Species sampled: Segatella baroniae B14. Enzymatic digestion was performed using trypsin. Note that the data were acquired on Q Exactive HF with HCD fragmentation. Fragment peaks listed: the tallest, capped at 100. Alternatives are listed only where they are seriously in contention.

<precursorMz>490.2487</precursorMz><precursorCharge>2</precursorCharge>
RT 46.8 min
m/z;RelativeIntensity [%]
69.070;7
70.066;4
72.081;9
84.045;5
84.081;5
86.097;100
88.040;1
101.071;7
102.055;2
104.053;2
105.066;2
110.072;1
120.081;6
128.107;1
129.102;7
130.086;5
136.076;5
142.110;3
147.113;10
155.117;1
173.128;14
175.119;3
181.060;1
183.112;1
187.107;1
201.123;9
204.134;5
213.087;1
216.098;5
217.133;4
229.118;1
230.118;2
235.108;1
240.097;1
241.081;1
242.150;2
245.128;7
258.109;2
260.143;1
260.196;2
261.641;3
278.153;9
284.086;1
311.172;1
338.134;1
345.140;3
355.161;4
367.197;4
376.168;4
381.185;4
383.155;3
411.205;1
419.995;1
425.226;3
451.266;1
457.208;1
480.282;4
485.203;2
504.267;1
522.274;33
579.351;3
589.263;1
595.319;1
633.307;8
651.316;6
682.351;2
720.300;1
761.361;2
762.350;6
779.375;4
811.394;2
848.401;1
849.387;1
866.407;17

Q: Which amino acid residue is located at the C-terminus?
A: K (lysine).

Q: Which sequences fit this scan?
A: ISQEPFMK - 0.99

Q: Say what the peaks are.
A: 147.113 -> y1 | 278.153 -> y2 | 425.226 -> y3 | 522.274 -> y4 | 261.641 -> y4++ | 651.316 -> y5 | 779.375 -> y6 | 866.407 -> y7 | 201.123 -> b2 | 129.102 -> y1-H2O | 130.086 -> y1-NH3 | 260.143 -> y2-H2O | 504.267 -> y4-H2O | 633.307 -> y5-H2O | 761.361 -> y6-H2O | 762.350 -> y6-NH3 | 381.185 -> y6-H2O++ | 848.401 -> y7-H2O | 849.387 -> y7-NH3 | 183.112 -> b2-H2O | 311.172 -> b3-H2O | 173.128 -> a2 | 216.098 -> SQ internal | 217.133 -> PF-CO internal | 240.097 -> QE-H2O internal | 245.128 -> PF internal | 258.109 -> QE internal | 345.140 -> SQE internal | 355.161 -> QEP internal | 376.168 -> PFM internal | 70.066 -> imm. P | 84.045 -> imm. E-H2O | 84.081 -> imm. K-NH3 | 86.097 -> imm. L/I | 101.071 -> imm. Q | 102.055 -> imm. E | 104.053 -> imm. M | 120.081 -> imm. F

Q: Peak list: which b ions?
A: b2.

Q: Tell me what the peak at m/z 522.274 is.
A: The peak at m/z 522.274 is assigned to y4, which represents the last 4 residues (PFMK), charge 1+.

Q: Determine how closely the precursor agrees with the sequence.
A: Taking 490.2495 as the calculated m/z, the error equals -1.6 ppm.